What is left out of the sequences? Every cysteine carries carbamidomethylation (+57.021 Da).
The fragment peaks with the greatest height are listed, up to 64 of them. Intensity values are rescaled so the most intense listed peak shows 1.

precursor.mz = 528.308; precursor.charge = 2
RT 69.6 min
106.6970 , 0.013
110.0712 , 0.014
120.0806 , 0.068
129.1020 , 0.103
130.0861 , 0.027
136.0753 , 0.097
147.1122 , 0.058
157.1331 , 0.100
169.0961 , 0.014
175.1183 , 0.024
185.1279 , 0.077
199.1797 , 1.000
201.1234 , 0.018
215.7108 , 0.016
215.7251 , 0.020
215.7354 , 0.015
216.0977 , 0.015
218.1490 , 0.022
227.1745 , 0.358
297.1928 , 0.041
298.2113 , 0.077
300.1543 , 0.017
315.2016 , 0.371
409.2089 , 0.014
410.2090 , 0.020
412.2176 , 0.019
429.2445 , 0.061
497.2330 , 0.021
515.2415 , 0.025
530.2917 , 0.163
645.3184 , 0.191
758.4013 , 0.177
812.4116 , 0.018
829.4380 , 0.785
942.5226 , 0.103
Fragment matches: y1 147.11, y2 218.15, y3 315.20, y4 429.24, y5 530.29, y6 645.32, y7 758.40, y8 829.44, y9 942.52, b2 227.17, b3 298.21, y1-H2O 129.10, y1-NH3 130.09, y2-NH3 201.12, y3-H2O 297.19, y4-NH3 412.22, y8-NH3 812.41, a2 199.18, int. IA-CO 157.13, int. PA 169.10, int. IA 185.13, int. TN 216.10, int. AID 300.15
Leading candidate: IIAIDTNPAK 0.99
Precursor neutral mass: 1054.601 Da | Stretches of unproven order: none

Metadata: Enzyme: trypsin. Measurements were performed with Q Exactive HF as the instrument.